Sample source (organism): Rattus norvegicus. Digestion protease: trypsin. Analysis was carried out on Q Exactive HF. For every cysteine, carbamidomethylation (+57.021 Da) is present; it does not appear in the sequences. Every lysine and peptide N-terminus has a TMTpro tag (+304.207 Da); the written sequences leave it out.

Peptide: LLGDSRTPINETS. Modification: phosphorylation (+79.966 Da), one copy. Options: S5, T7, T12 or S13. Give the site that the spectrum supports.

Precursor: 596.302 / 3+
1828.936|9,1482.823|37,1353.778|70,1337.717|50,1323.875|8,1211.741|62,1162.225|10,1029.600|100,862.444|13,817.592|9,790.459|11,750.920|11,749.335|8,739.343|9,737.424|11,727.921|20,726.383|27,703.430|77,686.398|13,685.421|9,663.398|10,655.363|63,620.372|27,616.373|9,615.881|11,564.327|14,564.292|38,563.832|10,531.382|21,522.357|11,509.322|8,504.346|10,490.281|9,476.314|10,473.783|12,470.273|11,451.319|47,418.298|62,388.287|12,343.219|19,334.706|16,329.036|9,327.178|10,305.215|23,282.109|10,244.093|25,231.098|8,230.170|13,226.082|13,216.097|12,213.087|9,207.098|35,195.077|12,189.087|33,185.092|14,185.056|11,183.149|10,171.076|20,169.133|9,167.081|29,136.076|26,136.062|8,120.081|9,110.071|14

The modification resides on T7; written in full, LLGDSRT(+79.97)PINETS. Ion evidence (b6(2+) at 473.783 and b5 at 790.459) fits T7, not S5. The evidence from y2 at 207.098, b7(2+) at 564.292 and b9 at 1337.717 fits T7 and not T12. Looking at y2 at 207.098, b7(2+) at 564.292 and b9 at 1337.717, the match is with T7, not with S13.

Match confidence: 0.98
Fragment ions: {"y2": 207.098, "b1": 418.298, "b2": 531.382, "b4": 703.430, "b5": 790.459, "b6(2+)": 473.783, "b7(2+)": 564.292, "b9": 1337.717, "b10(2+)": 726.383, "y2-H2O": 189.087, "b4-H2O": 685.421, "b7-H3PO4": 1029.600, "b8-H3PO4(2+)": 563.832, "b9-H3PO4(2+)": 620.372, "b10-H3PO4": 1353.778, "b11-H3PO4": 1482.823, "internal ET-H2O": 213.087, "internal NE-CO": 216.097, "internal NE-H2O": 226.082, "internal ET": 231.098, "internal NE": 244.093, "whole tag": 305.215}